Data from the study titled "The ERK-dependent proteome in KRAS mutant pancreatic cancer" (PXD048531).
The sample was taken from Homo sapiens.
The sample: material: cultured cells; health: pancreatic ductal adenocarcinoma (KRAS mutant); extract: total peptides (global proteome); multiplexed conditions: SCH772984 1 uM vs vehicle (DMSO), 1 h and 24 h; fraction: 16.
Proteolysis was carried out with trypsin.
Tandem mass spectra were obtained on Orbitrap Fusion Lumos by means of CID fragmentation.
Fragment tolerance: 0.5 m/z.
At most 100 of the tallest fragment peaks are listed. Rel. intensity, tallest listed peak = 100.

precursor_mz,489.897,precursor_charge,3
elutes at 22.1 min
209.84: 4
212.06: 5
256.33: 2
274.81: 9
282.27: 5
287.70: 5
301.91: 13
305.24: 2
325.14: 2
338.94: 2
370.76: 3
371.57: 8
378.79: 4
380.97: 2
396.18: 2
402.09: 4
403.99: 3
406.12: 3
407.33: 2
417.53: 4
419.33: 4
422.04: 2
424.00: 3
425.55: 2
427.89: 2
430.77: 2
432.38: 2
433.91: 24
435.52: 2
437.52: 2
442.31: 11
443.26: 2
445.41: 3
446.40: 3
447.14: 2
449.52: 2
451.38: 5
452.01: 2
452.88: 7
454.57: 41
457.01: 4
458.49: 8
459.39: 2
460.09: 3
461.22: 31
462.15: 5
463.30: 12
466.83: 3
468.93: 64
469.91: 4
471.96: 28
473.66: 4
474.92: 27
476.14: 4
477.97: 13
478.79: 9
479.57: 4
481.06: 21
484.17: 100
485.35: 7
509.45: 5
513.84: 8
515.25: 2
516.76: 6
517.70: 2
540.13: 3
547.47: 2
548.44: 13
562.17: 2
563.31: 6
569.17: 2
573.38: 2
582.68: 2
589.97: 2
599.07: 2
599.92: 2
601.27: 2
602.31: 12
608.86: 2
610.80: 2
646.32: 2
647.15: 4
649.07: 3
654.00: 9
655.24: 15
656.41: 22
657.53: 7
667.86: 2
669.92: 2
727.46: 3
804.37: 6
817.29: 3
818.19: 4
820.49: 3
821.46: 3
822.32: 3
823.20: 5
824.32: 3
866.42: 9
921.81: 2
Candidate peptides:
  (tmtpro)-HC(cam)PGGEGM(ox)FR (confidence 90%)
Modified residues: a TMTpro tag on the N-terminus, carbamidomethylation on C2 and oxidation on M8 | Molecular formula: C55[13C]7H95N17[15N]2O18S2 | Bond coverage: 4 of 9 | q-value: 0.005 | Protein: WD repeat-containing protein 74 (WDR74, Q6RFH5) | Measured neutral mass: 1466.669 Da | Order not shown by the fragments: P3-G5, G7-R10
Ion assignments: 301.91 -> b2++, 433.91 -> y8++, 442.31 -> b1+, 443.26 -> b1+ isotope, 471.96 -> b6++, 484.17 -> precursor-H2O+++, 602.31 -> b2+, 655.24 -> y5+, 866.42 -> y8+